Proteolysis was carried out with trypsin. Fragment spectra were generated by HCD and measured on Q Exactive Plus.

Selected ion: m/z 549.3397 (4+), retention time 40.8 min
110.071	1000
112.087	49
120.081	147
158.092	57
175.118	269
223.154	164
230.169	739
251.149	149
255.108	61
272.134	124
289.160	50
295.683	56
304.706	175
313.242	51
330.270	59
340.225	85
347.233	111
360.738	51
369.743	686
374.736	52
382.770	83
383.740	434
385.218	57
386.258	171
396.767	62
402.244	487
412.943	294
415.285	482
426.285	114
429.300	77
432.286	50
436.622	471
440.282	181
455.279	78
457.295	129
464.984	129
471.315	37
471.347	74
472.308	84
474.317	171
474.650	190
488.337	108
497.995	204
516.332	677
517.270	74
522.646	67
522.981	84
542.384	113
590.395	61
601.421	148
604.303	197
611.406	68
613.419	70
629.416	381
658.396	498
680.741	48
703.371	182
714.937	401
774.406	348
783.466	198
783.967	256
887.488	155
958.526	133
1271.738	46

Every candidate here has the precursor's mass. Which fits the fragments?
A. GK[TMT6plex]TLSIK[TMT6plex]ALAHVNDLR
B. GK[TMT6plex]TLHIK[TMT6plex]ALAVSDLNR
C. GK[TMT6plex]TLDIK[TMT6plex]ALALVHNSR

B

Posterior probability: 0.99
Annotation:
110.071 H immonium
112.087 R-NH3 immonium
158.092 y(1)-NH3
175.118 y(1)
223.154 int LH-CO
230.169 cleaved tag
251.149 int LH
272.134 y(2)-NH3
289.160 y(2)
374.736 b(5)-H2O++
383.740 b(5)++
385.218 y(3)-NH3
402.244 y(3)
412.943 b(7)+++
415.285 b(2)
429.300 int K[TMT6plex]A
436.622 b(8)+++
440.282 b(6)++
471.347 int IK[TMT6plex]
474.317 b(9)+++
474.650 b(9)+++ M+1
488.337 a(3)
497.995 b(10)+++
516.332 b(3)
517.270 y(4)
522.646 y(12)+++
522.981 y(12)+++ M+1
542.384 int IK[TMT6plex]A
601.421 a(4)
604.303 y(5)
611.406 b(4)-H2O
613.419 int K[TMT6plex]ALA
629.416 b(4)
658.396 y(10)++
703.371 y(6)
714.937 y(11)++
774.406 y(7)
783.466 y(12)++
783.967 y(12)++ M+1
887.488 y(8)
958.526 y(9)